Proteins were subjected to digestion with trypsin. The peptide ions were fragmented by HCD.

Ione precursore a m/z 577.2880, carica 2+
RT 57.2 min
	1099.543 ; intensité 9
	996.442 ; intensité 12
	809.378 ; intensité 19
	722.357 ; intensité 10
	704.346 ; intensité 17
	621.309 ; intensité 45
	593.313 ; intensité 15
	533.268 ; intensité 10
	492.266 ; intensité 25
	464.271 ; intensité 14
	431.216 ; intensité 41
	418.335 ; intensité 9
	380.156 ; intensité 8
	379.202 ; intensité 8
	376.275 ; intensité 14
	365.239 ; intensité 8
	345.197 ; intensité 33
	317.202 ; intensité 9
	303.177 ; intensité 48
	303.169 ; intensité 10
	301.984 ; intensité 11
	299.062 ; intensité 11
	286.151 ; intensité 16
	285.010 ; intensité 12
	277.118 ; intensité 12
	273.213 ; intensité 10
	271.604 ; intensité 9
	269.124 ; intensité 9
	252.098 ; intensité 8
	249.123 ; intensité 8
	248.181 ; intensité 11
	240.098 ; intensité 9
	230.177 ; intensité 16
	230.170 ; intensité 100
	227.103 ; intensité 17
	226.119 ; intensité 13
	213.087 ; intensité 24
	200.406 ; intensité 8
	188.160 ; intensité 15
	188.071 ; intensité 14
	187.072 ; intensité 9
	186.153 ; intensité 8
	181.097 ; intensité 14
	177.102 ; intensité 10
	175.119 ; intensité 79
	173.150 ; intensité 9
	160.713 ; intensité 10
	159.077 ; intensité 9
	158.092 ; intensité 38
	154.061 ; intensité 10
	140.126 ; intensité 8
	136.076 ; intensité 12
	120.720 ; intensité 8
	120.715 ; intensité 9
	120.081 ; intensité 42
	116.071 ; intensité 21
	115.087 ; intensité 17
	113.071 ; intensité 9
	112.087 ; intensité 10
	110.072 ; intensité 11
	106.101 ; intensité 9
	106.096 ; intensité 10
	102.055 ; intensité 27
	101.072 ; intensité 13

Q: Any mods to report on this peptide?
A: Yes, as follows: a TMT 6/10/11-plex tag on the N-terminus.

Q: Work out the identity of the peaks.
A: 175.12 -> y1; 303.18 -> y2; 533.27 -> y4; 809.38 -> y6; 345.20 -> b1; 492.27 -> b2; 621.31 -> b3; 722.36 -> b4; 158.09 -> y1-NH3; 286.15 -> y2-NH3; 704.35 -> b4-H2O; 317.20 -> a1; 464.27 -> a2; 593.31 -> a3; 101.07 -> imm(Q); 102.06 -> imm(E); 112.09 -> imm(R-NH3); 120.08 -> imm(F); 230.17 -> intact tag

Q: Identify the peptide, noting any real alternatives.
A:
  [TMT6plex]-DFETEQR (confident)

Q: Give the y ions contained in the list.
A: y1, y2, y4 and y6.

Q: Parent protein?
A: F-box/WD repeat-containing protein 7 (ago, Q9VZF4), residues 364 to 370.

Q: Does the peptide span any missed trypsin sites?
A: No site was missed.

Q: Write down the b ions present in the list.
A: b1, b2, b3 and b4.